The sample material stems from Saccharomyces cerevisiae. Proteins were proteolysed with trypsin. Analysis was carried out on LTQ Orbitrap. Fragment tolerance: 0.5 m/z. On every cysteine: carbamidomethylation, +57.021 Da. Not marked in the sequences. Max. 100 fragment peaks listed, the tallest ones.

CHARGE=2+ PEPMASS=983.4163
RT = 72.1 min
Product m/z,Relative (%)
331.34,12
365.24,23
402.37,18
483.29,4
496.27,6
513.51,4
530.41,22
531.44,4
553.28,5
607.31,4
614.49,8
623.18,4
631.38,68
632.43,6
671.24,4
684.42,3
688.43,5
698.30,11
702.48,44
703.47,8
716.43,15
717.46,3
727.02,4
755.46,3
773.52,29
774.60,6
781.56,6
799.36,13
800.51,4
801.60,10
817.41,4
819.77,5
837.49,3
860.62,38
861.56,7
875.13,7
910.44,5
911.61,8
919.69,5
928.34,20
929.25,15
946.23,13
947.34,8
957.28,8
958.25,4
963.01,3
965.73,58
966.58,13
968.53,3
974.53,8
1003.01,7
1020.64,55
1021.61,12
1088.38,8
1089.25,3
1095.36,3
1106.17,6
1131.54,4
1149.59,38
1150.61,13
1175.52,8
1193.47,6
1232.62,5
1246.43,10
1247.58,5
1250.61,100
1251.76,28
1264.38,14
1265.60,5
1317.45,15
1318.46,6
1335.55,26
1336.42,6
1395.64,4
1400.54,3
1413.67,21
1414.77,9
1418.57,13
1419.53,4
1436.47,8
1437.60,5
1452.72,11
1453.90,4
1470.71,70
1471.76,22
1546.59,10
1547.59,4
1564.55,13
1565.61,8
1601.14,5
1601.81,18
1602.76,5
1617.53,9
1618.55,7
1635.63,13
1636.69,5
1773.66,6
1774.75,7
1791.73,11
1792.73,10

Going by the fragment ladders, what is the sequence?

The precursor at m/z 983.4163 with charge 2+ has a neutral mass of 1964.818 Da.

The y-ion series, read from the C-terminus, with a start of 19.018 (water plus a proton):
y? 331.34: +312.32 = tentatively R + R
y? 402.37: +71.03 = A
y? 530.41: +128.04 = K/Q
y? 631.38: +100.97 = T
y? 702.48: +71.10 = A
y? 773.52: +71.04 = A
y? 860.62: +87.10 = S
y? 1020.64: +160.02 = C(+57.02)
y? 1149.59: +128.95 = E
y? 1250.61: +101.02 = T
y? 1413.67: +163.06 = Y
y? 1470.71: +57.04 = G
y? 1601.81: +131.10 = M
Going from the last y ion to the whole peptide (MH+): 364.02 = an open gap

b ions: N-terminus first, starting mass one proton (1.007):
b? 365.24: +364.23 = an open gap
b? 496.27: +131.03 = M
b? 553.28: +57.01 = G
b? 716.43: +163.15 = Y
b? 817.41: +100.98 = T
b? 1193.47: +376.06 = an open gap
b? 1264.38: +70.91 = A
b? 1335.55: +71.17 = A
b? 1436.47: +100.92 = T
b? 1564.55: +128.08 = K/Q
b? 1635.63: +71.08 = A
b? 1791.73: +156.10 = a gap that may be R, or G + V (this step gives no order)
Difference between MH+ less water and the last b ion: 156.08 = R

So far the sequence reads (364.23 Da)MGYTECSAAT(K/Q)A(156.10 Da)R, with masses in place of the unread parts.

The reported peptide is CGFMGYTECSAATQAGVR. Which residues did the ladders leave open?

The gap of 364.23 is C(cam)GF, calculated 364.121.
The gap of 156.10 is GV, calculated 156.090.
Whole peptide: calculated 1964.818 Da, measured 1964.818.

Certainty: confident
Labelled peaks: 1250.61 [y12], 1470.71 [y14], 631.38 [y6], 1020.64 [y10], 702.48 [y7], 1149.59 [y11], 860.62 [y9], 773.52 [y8], 1251.76 [y12 M+1], 1335.55 [b12], 365.24 [b3], 1471.76 [y14 M+1], 530.41 [y5], 1413.67 [y13], 928.34 [b8-18], 402.37 [y4], 1601.81 [y15], 716.43 [b6], 1317.45 [b12-18], 1264.38 [b11], 1150.61 [y11 M+1], 1564.55 [b14], 1635.63 [b15], 1418.57 [b13-18], 799.36 [b7-18], 331.34 [y3], 1021.61 [y10 M+1], 1791.73 [b17], 1452.72 [y14-18], 698.30 [b6-18], 1546.59 [b14-18], 1792.73 [b17 M+1], 1246.43 [b11-18], 801.60 [y15^2+], 1414.77 [y13 M+1], 974.53 [prec-18^2+], 1565.61 [b14 M+1], 703.47 [y7 M+1], 1088.38 [b9-18], 1175.52 [b10-18], 1436.47 [b13], 614.49 [y6-17], 875.13 [y16^2+], 861.56 [y9 M+1], 1193.47 [b10], 1318.46 [b12-18 M+1], 1336.42 [b12 M+1], 774.60 [y8 M+1], 632.43 [y6 M+1], 496.27 [b4], 1232.62 [y12-18], 1636.69 [b15 M+1], 553.28 [b5], 1247.58 [b11-18 M+1], 1602.76 [y15 M+1], 1437.60 [b13 M+1], 688.43 [a6], 800.51 [b7-18 M+1], 1131.54 [y11-18], 1419.53 [b13-18 M+1], 1453.90 [y14-18 M+1], 817.41 [b7], 1395.64 [y13-18], 531.44 [y5 M+1], 1089.25 [b9-18 M+1], 717.46 [b6 M+1], 755.46 [y8-18], 684.42 [y7-18]